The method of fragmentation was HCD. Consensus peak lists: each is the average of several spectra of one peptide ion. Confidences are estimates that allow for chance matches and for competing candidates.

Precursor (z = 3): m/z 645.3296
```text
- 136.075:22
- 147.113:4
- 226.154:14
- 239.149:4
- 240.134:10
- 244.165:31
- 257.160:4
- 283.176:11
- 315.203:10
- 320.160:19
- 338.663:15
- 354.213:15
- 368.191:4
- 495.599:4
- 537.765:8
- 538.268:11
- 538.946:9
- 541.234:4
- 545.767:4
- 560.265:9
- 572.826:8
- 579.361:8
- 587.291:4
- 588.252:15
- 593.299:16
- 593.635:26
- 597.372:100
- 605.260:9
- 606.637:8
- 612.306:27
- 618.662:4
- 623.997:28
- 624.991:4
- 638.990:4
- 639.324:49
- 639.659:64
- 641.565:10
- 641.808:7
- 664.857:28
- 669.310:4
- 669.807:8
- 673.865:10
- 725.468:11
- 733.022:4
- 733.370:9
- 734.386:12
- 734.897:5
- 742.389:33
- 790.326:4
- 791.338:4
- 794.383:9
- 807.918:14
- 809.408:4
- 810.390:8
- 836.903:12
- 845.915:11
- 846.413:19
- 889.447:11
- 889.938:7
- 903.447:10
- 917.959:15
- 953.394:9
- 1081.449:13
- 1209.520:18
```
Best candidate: VGYMHW(+15.99)YQQKPGKAPK
Posterior probability: 90%
Modifications: oxidation on W6; Elemental formula: C90H132N24O22S; Intensity explained: 75%
Peak identities:
y6: 597.372
precursor-NH3+++: 639.659
precursor-H2O+++: 639.324
y12++: 742.389
y2: 244.165
y15+++: 612.306
y14+++ iso1: 593.635
Imm-Y: 136.075
b14++ iso1: 846.413
b3: 320.160
b9: 1209.520
y14+++: 593.299
y15++: 917.959
b5: 588.252
int(QKP): 354.213
y13++: 807.918
y2-H2O: 226.154
b8: 1081.449
b14-H2O++: 836.903
y7: 725.468
y14++: 889.447
b14++: 845.915
int(KPG): 283.176
y3: 315.203
y11++: 673.865
b9++: 605.260
a5: 560.265
y13+++: 538.946
b7: 953.394
b13++: 810.390
y10++: 572.826
y14++ iso1: 889.938
b10++: 669.310
int(QK): 257.160
b6 iso1: 791.338
b6: 790.326
y1: 147.113
b8++: 541.234